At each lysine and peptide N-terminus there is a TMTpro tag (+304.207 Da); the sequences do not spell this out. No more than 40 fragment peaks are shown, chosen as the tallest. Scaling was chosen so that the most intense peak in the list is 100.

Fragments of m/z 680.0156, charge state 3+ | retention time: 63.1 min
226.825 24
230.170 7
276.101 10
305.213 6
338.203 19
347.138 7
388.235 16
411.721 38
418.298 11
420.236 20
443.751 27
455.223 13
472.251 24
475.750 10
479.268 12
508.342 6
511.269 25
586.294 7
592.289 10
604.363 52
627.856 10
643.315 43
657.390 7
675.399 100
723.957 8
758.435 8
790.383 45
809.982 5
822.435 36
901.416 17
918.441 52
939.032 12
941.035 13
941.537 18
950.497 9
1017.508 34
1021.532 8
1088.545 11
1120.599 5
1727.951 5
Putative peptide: LGEAM[Oxidation]QAVQFGNPAER (very high, 99%)
Formula: C81[13C]7H141N23[15N]2O28S
Precursor error: -1.2 ppm
Share of listed intensity explained: 64%
Bond coverage: 11 of 15
Order taken from the database: G2-E3, P13-R16
Peaks accounted for:
226.825 24 unassigned
230.170 7 unassigned
276.101 10 int. M[Oxidation]Q
305.213 6 tag ion
338.203 19 unassigned
347.138 7 int. AM[Oxidation]Q
388.235 16 unassigned
411.721 38 unassigned
418.298 11 b1
420.236 20 unassigned
443.751 27 unassigned
455.223 13 y4-NH3
472.251 24 y4
475.750 10 unassigned
479.268 12 unassigned
508.342 6 unassigned
511.269 25 unassigned
586.294 7 y5
592.289 10 unassigned
604.363 52 b3
627.856 10 unassigned
643.315 43 y6
657.390 7 b4-H2O
675.399 100 b4
723.957 8 unassigned
758.435 8 b5-CH4SO
790.383 45 y7
809.982 5 unassigned
822.435 36 b5
901.416 17 y8-NH3
918.441 52 y8
939.032 12 unassigned
941.035 13 unassigned
941.537 18 unassigned
950.497 9 b6
1017.508 34 y9
1021.532 8 b7
1088.545 11 y10
1120.599 5 b8
1727.951 5 unassigned

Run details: Digested with trypsin. Spectra were acquired on Orbitrap Fusion Lumos.